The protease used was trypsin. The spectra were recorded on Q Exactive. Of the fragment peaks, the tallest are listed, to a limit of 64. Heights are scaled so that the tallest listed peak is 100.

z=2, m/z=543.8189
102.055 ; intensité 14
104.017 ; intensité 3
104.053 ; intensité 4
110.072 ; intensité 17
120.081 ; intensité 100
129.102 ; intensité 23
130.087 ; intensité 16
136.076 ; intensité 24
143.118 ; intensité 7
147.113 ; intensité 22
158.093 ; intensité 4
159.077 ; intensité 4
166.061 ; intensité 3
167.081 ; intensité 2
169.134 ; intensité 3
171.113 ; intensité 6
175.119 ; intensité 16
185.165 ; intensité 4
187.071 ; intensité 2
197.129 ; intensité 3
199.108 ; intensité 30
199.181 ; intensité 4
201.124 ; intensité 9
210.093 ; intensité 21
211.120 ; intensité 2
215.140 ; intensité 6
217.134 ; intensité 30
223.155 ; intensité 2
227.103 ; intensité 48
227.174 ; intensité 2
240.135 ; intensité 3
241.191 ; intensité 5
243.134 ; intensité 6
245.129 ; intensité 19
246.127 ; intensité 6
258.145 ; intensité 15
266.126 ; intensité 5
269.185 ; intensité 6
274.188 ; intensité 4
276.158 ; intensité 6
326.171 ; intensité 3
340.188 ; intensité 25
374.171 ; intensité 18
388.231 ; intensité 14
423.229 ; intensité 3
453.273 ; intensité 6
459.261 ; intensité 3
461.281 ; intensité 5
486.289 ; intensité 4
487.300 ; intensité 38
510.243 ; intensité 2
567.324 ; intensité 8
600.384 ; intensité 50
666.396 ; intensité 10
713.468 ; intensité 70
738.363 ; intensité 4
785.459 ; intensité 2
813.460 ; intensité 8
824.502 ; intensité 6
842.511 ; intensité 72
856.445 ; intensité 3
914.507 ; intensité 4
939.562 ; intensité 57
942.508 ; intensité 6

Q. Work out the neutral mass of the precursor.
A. Mass (neutral) 1085.623 Da, computed as (m/z − 1.00728) × 2.

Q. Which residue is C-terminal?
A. R, that is, arginine.

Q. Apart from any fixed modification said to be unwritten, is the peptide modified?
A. Yes, it has deamidation on Q3.

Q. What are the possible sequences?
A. FPQ(deam)LLVNVR
Assignment confidence: firm

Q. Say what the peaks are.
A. immonium F 120.081, y7 842.511, y6 713.468, y8 939.562, y5 600.384, internal PQ(deam) 227.103, y4 487.300, internal PQ(deam)-CO 199.108, a2 217.134, internal PQ(deam)L 340.188, b2 245.129, b3 374.171, y1 175.119, y3 388.231, b7 813.460, internal Q(deam)L-CO 215.140, internal PQ(deam)LL 453.273, internal Q(deam)L 243.134, y2 274.188, internal LL-CO 199.181, y1-NH3 158.093, internal LL 227.174, a7 785.459